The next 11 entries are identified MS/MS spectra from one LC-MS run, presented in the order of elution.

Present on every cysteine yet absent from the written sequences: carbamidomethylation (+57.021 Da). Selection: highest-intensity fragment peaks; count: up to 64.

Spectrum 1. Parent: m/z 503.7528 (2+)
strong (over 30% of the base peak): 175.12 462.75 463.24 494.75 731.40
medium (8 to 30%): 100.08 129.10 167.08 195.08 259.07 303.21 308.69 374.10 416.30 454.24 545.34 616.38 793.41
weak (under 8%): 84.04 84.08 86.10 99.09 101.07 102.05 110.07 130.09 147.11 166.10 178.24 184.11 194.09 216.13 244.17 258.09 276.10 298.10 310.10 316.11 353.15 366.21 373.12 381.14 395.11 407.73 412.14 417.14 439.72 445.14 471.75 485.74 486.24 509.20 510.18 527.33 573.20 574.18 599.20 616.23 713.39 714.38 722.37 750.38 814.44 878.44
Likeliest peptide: QM(ox)DAELKR - confident
Monoisotopic mass: 1005.4913 Da; From protein: DNA-directed RNA polymerase subunit beta (rpoB, A0A2D3LHQ5)
Peak identities: 84.04 is E-H2O immonium, 84.08 is K-NH3 immonium, 86.10 is L/I immonium, 101.07 is a1, 102.05 is E immonium, 175.12 is y1, 258.09 is b2-H2O, 259.07 is b2-NH3, 276.10 is b2, 303.21 is y2, 308.69 is y5^2+, 316.11 is int(DAE), 366.21 is y6^2+, 373.12 is b3-H2O, 374.10 is b3-NH3, 407.73 is y7-CH4SO^2+, 416.30 is y3, 439.72 is y7^2+, 445.14 is b4-NH3, 471.75 is precursor-CH4SO^2+, 494.75 is precursor-H2O^2+, 527.33 is y4-H2O, 545.34 is y4, 573.20 is b5-H2O, 574.18 is b5-NH3, 616.38 is y5, 713.39 is y6-H2O, 714.38 is y6-NH3, 731.40 is y6, 814.44 is y7-CH4SO, 878.44 is y7

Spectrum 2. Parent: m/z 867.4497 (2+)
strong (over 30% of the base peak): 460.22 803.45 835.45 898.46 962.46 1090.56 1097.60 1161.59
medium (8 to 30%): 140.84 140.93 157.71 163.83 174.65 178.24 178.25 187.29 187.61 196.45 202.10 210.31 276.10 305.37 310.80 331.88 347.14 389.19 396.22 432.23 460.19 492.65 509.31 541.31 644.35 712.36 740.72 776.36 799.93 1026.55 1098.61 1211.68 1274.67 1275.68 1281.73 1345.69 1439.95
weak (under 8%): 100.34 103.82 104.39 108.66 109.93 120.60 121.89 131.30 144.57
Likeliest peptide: AGM(ox)IALAKSVAQEM(ox)GPK - fairly confident
Monoisotopic mass: 1732.8852 Da; From protein: 3-oxoacyl-[acyl-carrier-protein] reductase (fabG, A0A2M8M3H7)
Peak identities: 276.10 is b3, 389.19 is b4, 396.22 is b5-CH4SO, 432.23 is a5, 460.22 is b5, 509.31 is b6-CH4SO, 644.35 is b7, 712.36 is y7-CH4SO, 776.36 is y7, 835.45 is precursor-CH4SO^2+, 898.46 is y9-CH4SO, 962.46 is y9, 1026.55 is y10-CH4SO, 1090.56 is y10, 1097.60 is y11-CH4SO, 1161.59 is y11, 1274.67 is y12

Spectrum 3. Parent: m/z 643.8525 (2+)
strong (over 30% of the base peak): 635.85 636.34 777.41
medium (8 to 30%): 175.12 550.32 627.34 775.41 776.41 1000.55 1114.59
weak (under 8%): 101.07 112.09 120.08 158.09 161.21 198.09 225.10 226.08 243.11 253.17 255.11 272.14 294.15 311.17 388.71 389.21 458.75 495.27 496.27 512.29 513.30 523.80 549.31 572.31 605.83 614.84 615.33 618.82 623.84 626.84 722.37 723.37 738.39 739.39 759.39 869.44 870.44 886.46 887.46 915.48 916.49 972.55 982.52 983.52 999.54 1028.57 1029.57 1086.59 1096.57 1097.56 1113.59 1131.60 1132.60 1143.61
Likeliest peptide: QNIRPEFLNR - fairly confident
Monoisotopic mass: 1285.6891 Da; From protein: Chaperone protein ClpB (clpB, A0A2G9IGD8)
Peak identities: 101.07 is a1, 112.09 is R-NH3 immonium, 120.08 is F immonium, 158.09 is y1-NH3, 175.12 is y1, 225.10 is b2-H2O, 226.08 is b2-NH3, 243.11 is b2, 272.14 is y2-NH3, 495.27 is b4-NH3, 512.29 is b4, 549.31 is y4, 738.39 is b6, 775.41 is y6

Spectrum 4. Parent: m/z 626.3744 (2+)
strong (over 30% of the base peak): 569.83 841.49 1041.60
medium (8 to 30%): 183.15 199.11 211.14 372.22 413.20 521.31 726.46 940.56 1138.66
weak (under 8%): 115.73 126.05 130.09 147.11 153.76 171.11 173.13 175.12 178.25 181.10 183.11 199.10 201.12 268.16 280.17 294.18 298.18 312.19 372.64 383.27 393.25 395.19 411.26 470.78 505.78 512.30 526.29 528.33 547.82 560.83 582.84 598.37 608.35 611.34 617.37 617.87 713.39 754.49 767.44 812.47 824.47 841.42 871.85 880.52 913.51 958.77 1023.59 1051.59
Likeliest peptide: IPTVDVVRPGAK - confident
Monoisotopic mass: 1250.7347 Da; From protein: DNA-directed RNA polymerase subunit beta' (rpoC, A0A2G9IHY2)
Peak identities: 130.09 is y1-NH3, 147.11 is y1, 171.11 is int(PT-CO), 181.10 is int(PT-H2O), 183.15 is a2, 199.11 is int(PT), 201.12 is y2-NH3, 211.14 is b2, 280.17 is int(PTV-H2O), 294.18 is b3-H2O, 298.18 is int(PTV), 312.19 is b3, 372.22 is y4, 383.27 is a4, 393.25 is b4-H2O, 411.26 is b4, 413.20 is int(PTVD), 470.78 is y9^2+, 512.30 is y10-H2O^2+, 521.31 is y10^2+, 528.33 is y5, 560.83 is y11-H2O^2+, 569.83 is y11^2+, 611.34 is int(PTVDVV), 617.37 is precursor-H2O^2+, 617.87 is precursor-H2O^2+ M+1, 726.46 is y7, 824.47 is y8-NH3, 841.49 is y8, 880.52 is b8, 940.56 is y9, 1023.59 is y10-H2O, 1041.60 is y10, 1138.66 is y11

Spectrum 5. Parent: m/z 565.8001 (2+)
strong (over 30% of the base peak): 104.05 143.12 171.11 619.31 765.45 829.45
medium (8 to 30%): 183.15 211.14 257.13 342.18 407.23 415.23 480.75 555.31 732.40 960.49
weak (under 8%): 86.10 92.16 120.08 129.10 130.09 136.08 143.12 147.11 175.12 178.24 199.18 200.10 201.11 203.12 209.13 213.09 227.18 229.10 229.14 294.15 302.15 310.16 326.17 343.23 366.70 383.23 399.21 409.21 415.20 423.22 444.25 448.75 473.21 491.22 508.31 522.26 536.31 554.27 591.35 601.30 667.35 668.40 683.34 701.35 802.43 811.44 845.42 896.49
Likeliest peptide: AVMPLPDLM(ox)K - confident
Monoisotopic mass: 1129.5875 Da; From protein: Ribosomal RNA small subunit methyltransferase G (rsmG, A0A2G8I8A8)
Peak identities: 86.10 is L/I immonium, 104.05 is M immonium, 129.10 is y1-H2O, 130.09 is y1-NH3, 143.12 is a2, 147.11 is y1, 171.11 is b2, 183.15 is int(PL-CO), 201.11 is int(MP-CO), 211.14 is int(PL), 213.09 is int(PD), 229.10 is int(MP), 294.15 is y2, 302.15 is b3, 310.16 is y5^2+, 326.17 is int(LPD), 342.18 is int(MPL), 343.23 is y3-CH4SO, 366.70 is y6^2+, 383.23 is y7-CH4SO^2+, 399.21 is b4, 407.23 is y3, 415.23 is y7^2+, 423.22 is int(PLPD), 448.75 is y8-CH4SO^2+, 473.21 is int(PDLM(ox)), 480.75 is y8^2+, 522.26 is y4, 536.31 is int(PLPDL), 555.31 is y5-CH4SO, 601.30 is y5-H2O, 619.31 is y5, 668.40 is y6-CH4SO, 683.34 is int(PLPDLM(ox)), 732.40 is y6, 765.45 is y7-CH4SO, 811.44 is y7-H2O, 829.45 is y7, 896.49 is y8-CH4SO, 960.49 is y8

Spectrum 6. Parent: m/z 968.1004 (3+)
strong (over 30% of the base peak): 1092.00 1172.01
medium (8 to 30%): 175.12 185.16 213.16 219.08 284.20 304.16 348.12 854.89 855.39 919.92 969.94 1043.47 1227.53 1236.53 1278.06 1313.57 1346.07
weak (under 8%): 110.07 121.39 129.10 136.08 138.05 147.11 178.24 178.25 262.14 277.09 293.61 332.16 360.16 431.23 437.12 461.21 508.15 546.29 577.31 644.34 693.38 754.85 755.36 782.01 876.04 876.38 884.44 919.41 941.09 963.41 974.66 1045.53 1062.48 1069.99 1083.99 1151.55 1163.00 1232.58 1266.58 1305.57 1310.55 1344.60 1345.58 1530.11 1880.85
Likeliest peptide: VLAM(ox)ECPFTEAEFENTGREELEER - confident
Monoisotopic mass: 2901.2797 Da; From protein: Protein translocase subunit SecA (secA, A0A0T7APW0)
Peak identities: 175.12 is y1, 185.16 is a2, 213.16 is b2, 219.08 is int(AM(ox)), 277.09 is int(M(ox)E), 284.20 is b3, 304.16 is y2, 332.16 is int(LAM(ox)), 348.12 is int(AM(ox)E), 431.23 is b4, 437.12 is int(M(ox)EC), 461.21 is int(LAM(ox)E), 508.15 is int(AM(ox)EC), 546.29 is y4, 754.85 is y12^2+, 854.89 is y14^2+, 855.39 is y14^2+ M+1, 919.41 is y15^2+, 919.92 is y15^2+ M+1, 969.94 is y16^2+, 1043.47 is y17^2+, 1092.00 is y18^2+, 1163.00 is y19-H2O^2+, 1172.01 is y19^2+, 1227.53 is y20-H2O^2+, 1232.58 is y10, 1236.53 is y20^2+, 1344.60 is y11-NH3

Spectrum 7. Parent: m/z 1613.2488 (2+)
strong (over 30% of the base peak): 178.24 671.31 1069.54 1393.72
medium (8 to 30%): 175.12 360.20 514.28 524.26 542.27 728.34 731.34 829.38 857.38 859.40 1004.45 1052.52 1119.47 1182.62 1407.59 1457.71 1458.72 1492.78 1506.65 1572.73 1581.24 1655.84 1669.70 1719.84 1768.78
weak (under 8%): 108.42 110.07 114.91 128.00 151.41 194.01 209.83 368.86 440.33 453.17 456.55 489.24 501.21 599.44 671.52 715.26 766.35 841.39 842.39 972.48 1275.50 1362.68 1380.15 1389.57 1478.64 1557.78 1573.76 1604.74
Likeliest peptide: AVFSHEGEFDSSNVYVGAM(ox)IPLQNQEGQR - confident
Monoisotopic mass: 3224.4833 Da
Peak identities: 110.07 is H immonium, 175.12 is y1, 360.20 is y3, 453.17 is int(HEGE), 489.24 is y4, 501.21 is int(FSHE), 514.28 is a5, 524.26 is b5-H2O, 542.27 is b5, 671.31 is b6, 728.34 is b7, 731.34 is y6, 829.38 is a8, 841.39 is y7-H2O, 842.39 is y7-H2O M+1, 857.38 is b8, 859.40 is y7, 972.48 is y8, 1004.45 is b9, 1052.52 is y9-NH3, 1069.54 is y9, 1119.47 is b10, 1182.62 is y10, 1389.57 is b13-H2O, 1393.72 is y13-CH4SO, 1407.59 is b13, 1457.71 is y13, 1458.72 is y13 M+1, 1492.78 is y14-CH4SO, 1506.65 is b14, 1581.24 is precursor-CH4SO^2+, 1604.74 is precursor-NH3^2+, 1655.84 is y15-CH4SO, 1669.70 is b15, 1719.84 is y15, 1768.78 is b16

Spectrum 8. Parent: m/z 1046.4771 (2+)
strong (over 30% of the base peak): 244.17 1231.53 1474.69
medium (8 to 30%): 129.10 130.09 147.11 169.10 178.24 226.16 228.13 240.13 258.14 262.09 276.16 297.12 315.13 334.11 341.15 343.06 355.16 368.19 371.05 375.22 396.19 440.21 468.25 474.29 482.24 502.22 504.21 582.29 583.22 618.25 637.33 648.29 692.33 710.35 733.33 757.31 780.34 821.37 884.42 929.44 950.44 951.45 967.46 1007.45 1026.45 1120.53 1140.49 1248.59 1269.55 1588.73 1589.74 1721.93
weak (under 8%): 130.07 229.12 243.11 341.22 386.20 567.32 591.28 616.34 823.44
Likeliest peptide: GLGEM(ox)NPEQLWETTMDPK - fairly confident
Monoisotopic mass: 2090.9289 Da; From protein: DNA gyrase subunit B (gyrB, A0A1P8JI35)
Peak identities: 129.10 is y1-H2O, 130.09 is y1-NH3, 147.11 is y1, 226.16 is y2-H2O, 228.13 is b3, 244.17 is y2, 334.11 is int(GEM(ox)), 341.15 is int(NPE), 355.16 is int(PEQ), 440.21 is b5-CH4SO, 468.25 is int(PEQL), 504.21 is b5, 591.28 is y5, 618.25 is b6, 692.33 is y6, 821.37 is y7, 1007.45 is y8, 1120.53 is y9, 1248.59 is y10, 1474.69 is y12, 1588.73 is y13, 1589.74 is y13 M+1

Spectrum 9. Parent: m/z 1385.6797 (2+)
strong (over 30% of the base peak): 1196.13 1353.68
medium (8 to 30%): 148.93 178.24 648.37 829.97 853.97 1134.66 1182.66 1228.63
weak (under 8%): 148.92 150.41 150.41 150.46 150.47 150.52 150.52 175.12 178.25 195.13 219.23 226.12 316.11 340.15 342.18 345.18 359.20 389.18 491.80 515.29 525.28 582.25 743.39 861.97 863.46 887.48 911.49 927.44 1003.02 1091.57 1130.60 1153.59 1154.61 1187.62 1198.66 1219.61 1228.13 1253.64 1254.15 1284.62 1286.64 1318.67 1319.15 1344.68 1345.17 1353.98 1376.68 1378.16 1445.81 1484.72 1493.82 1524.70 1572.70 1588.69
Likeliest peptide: AEDM(ox)PFLEDGRPVDLVLNPMGVPSR - fairly confident
Monoisotopic mass: 2769.3466 Da; From protein: DNA-directed RNA polymerase subunit beta (rpoB, A0A2D3LHQ5)
Peak identities: 175.12 is y1, 316.11 is b3, 342.18 is y3-NH3, 359.20 is y3, 515.29 is y5, 743.39 is y7, 853.97 is y16^2+, 911.49 is y17^2+, 1154.61 is y21^2+, 1182.66 is y11, 1196.13 is y22-CH4SO^2+, 1219.61 is y22-NH3^2+, 1228.13 is y22^2+, 1228.63 is y22^2+ M+1, 1353.68 is precursor-CH4SO^2+, 1376.68 is precursor-H2O^2+, 1493.82 is y14, 1524.70 is b14-CH4SO, 1588.69 is b14

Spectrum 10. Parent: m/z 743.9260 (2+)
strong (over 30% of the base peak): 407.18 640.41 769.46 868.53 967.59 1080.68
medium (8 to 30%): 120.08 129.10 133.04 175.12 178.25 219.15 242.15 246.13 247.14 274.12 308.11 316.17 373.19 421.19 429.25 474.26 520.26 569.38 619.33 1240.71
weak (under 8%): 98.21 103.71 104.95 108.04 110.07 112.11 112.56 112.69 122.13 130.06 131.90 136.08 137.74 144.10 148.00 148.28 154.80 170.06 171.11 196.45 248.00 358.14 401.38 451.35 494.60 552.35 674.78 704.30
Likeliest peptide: VFCIVVEAPLIAR - confident
Monoisotopic mass: 1485.8378 Da
Peak identities: 120.08 is F immonium, 133.04 is C(cam) immonium, 175.12 is y1, 219.15 is a2, 246.13 is int(CI-CO), 247.14 is b2, 274.12 is int(CI), 308.11 is int(FC), 373.19 is int(CIV), 407.18 is b3, 421.19 is int(FCI), 520.26 is b4, 552.35 is y5-NH3, 569.38 is y5, 619.33 is b5, 640.41 is y6, 769.46 is y7, 868.53 is y8, 967.59 is y9, 1080.68 is y10, 1240.71 is y11

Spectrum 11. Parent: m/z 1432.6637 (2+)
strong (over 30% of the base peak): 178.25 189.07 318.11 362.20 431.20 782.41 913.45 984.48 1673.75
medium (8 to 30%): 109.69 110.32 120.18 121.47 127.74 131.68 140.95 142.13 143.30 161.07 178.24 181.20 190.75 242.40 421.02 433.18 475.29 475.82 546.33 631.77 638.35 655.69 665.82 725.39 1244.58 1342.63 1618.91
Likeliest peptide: GMELIASENFVSDEVMQAMGSYLTNK - fairly confident
Monoisotopic mass: 2863.3078 Da; From protein: Serine hydroxymethyltransferase (glyA, A0A2G8I1R4)
Peak identities: 161.07 is a2, 189.07 is b2, 318.11 is b3, 362.20 is y3, 431.20 is b4, 475.29 is y4, 638.35 is y5, 725.39 is y6, 782.41 is y7, 913.45 is y8, 984.48 is y9, 1673.75 is y15

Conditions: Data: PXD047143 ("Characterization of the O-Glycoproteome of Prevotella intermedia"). The sample comes from Prevotella intermedia ATCC 25611 = DSM 20706. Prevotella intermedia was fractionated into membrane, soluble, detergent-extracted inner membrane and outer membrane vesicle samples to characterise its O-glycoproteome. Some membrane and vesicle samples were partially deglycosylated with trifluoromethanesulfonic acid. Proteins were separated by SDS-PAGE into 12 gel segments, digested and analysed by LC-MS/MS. Conditions of this sample: strain: ATCC 25611. Digestion was done with trypsin. Fragmentation by HCD; spectra measured on Orbitrap Fusion Lumos.